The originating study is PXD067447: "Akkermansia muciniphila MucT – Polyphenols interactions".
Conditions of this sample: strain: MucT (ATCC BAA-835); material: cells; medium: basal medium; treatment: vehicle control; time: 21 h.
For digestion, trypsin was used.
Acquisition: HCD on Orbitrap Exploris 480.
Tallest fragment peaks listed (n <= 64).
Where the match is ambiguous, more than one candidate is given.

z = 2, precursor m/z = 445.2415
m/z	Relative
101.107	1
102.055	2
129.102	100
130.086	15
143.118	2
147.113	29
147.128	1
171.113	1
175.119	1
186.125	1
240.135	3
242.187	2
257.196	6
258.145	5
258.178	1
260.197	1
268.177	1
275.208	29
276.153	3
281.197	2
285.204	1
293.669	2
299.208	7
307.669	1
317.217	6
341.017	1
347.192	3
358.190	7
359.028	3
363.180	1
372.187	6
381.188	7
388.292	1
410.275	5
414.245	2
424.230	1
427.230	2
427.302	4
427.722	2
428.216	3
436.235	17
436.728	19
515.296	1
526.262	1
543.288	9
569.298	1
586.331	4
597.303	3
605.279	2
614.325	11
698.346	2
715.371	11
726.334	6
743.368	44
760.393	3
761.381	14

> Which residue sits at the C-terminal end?
K, lysine.

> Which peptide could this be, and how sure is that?
KREEAEK [0.99]

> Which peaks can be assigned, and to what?
147.113 → y1
276.153 → y2
347.192 → y3
605.279 → y5
761.381 → y6
381.188 → y6++
285.204 → b2
414.245 → b3
543.288 → b4
614.325 → b5
307.669 → b5++
743.368 → b6
372.187 → b6++
129.102 → y1-H2O
130.086 → y1-NH3
258.145 → y2-H2O
268.177 → b2-NH3
526.262 → b4-NH3
597.303 → b5-NH3
726.334 → b6-NH3
363.180 → b6-H2O++
101.107 → a1
515.296 → a4
586.331 → a5
715.371 → a6
436.235 → prec-H2O++
436.728 → prec-NH3++
102.055 → E immonium

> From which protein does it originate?
Peptide chain release factor 1 (prfA, B2UL99), residues 282 to 288.